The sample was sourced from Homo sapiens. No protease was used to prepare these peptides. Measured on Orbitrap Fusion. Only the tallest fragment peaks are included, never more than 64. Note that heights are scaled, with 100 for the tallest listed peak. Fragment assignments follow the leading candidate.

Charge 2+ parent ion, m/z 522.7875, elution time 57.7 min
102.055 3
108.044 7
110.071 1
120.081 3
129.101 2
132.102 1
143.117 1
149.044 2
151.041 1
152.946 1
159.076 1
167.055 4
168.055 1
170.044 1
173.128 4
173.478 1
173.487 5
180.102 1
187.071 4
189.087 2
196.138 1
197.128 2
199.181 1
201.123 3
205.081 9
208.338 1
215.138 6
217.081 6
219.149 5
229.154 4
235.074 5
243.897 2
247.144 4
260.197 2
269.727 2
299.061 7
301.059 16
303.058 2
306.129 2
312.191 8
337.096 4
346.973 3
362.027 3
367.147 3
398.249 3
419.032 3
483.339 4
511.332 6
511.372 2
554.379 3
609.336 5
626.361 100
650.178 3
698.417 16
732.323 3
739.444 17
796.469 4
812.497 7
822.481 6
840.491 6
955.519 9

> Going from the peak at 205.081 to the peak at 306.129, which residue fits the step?
Observed 101.048, residue mass 101.048, matched to threonine (T).

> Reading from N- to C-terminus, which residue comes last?
A (alanine).

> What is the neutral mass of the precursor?
The neutral mass is 1043.560 Da, from (m/z − 1.00728) × 2.

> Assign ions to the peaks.
y2-H2O+ = 187.071, TD-CO internal = 189.087, IT-H2O internal = 197.128, y2+ = 205.081, IT internal = 215.138, TD internal = 217.081, y3+ = 306.129, b4+ = 398.249, a5+ = 483.339, b5+ = 511.332, b6-NH3+ = 609.336, b6+ = 626.361, b7+ = 739.444, a8+ = 812.497, b8-H2O+ = 822.481, b8+ = 840.491, b9+ = 955.519

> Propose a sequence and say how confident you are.
RLAGLDITDA
How sure: 0.99

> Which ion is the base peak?
The identity of the m/z 626.361 peak is b6+: the first 6 residues (RLAGLD), charge 1+.

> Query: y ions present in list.
y2 and y3.